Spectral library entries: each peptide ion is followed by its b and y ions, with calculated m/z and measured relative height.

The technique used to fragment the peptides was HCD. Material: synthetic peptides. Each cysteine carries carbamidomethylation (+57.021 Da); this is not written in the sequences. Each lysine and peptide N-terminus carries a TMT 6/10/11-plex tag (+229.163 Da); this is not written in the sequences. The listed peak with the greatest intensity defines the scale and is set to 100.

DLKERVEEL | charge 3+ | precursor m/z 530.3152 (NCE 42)
132.1019 45 y1
261.1445 3 y2
345.1971 85 b1
408.2732 100 b3++
458.2812 17 b2
472.7945 69 b4++
566.3322 38 y7++
600.3793 5 b6++
622.8742 51 y8++
645.3566 18 y5
664.9006 3 b7++
774.3992 5 y6

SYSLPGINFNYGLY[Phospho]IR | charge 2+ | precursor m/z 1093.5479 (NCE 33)
175.1190 25 y1
288.2030 6 y2
317.2022 26 b1
480.2656 27 b2
531.2327 6 y3
567.2976 75 b3
644.3167 4 y4
680.3817 100 b4
701.3382 17 y5
753.8607 6 y12++
777.4344 4 b5
834.4559 11 b6
864.4016 10 y6
947.5400 13 b7
978.4445 8 y7
1061.5829 11 b8
1125.5128 6 y8
1208.6512 5 b9
1239.5558 11 y9
1322.6942 5 b10
1352.6399 3 y10
1485.7576 3 b11
1506.7141 39 y12
1619.7981 2 y13
1655.8630 2 b13
1706.8302 4 y14
1869.8936 2 y15

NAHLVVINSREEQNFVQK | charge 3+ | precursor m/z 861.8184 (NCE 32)
333.2003 19 b4++
344.2131 40 b1
376.2757 100 y1
382.7345 23 b5++
415.2502 48 b2
432.2687 17 b6++
504.3343 52 y2
552.3091 48 b3
603.4027 19 y3
665.3932 46 b4
667.3987 21 b10++
747.3991 10 y10++
750.4711 12 y4
764.4617 38 b5
796.4413 29 b12++
804.4206 21 y11++
860.4706 12 b13++
860.9626 21 y12++
863.5300 25 b6
864.5141 25 y5
910.4968 35 y13++
917.4921 23 b14++
960.0310 56 y14++
992.5726 15 y6
1016.5731 50 y15++
1040.5605 17 b16++
1085.1025 44 y16++
1104.5897 25 b17++
1120.6211 17 y17++
1121.6152 21 y7

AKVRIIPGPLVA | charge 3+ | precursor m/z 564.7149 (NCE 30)
189.1234 17 y2
553.3344 2 y6
570.4051 8 b6++
647.4422 39 b8++
695.9686 3 b9++
696.4686 2 y11++
752.5106 100 b10++
802.0448 3 b11++